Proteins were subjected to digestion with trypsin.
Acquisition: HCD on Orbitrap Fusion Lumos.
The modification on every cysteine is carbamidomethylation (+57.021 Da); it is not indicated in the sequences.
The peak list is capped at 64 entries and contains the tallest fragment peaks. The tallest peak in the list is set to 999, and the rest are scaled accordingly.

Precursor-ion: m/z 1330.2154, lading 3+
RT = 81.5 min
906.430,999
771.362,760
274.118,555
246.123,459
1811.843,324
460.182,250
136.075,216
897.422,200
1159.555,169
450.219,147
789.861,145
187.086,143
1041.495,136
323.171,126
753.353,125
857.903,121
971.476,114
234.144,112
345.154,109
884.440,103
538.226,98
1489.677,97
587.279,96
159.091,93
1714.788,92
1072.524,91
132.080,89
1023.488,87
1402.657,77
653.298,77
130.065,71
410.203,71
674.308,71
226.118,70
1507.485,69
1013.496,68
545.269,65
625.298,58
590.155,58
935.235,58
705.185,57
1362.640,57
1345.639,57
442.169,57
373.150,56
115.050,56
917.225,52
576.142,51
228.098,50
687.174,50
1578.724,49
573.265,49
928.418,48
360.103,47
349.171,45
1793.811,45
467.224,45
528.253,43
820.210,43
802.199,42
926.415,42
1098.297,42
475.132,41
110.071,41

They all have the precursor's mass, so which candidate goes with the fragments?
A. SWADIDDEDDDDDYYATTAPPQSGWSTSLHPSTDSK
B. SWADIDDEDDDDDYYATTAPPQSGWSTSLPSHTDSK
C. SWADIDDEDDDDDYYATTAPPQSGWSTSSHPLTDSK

Result: B, SWADIDDEDDDDDYYATTAPPQSGWSTSLPSHTDSK. The b and y ion matches total 20 for A, 22 for B and 19 for C.

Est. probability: 0.99
Fragment annotation:
234.144  y2
349.171  y3
450.219  y4
587.279  y5
674.308  y6
771.362  y7
884.440  y8
971.476  y9
1072.524  y10
1159.555  y11
1345.639  y12
1402.657  y13
1489.677  y14
1714.788  y16
857.903  y16(2+)
1811.843  y17
906.430  y17(2+)
274.118  b2
345.154  b3
460.182  b4
573.265  b5
1507.485  b13
753.353  y7-18
528.253  y10-17(2+)
897.422  y17-18(2+)
442.169  b4-18
246.123  a2
545.269  a5
226.118  int. PQ
323.171  int. PPQ
360.103  int. DDE
373.150  int. WAD
410.203  int. PPQS
467.224  int. PPQSG
475.132  int. DDED
538.226  int. PSHTD
653.298  int. PPQSGW
110.071  Imm-H
136.075  Imm-Y
159.091  Imm-W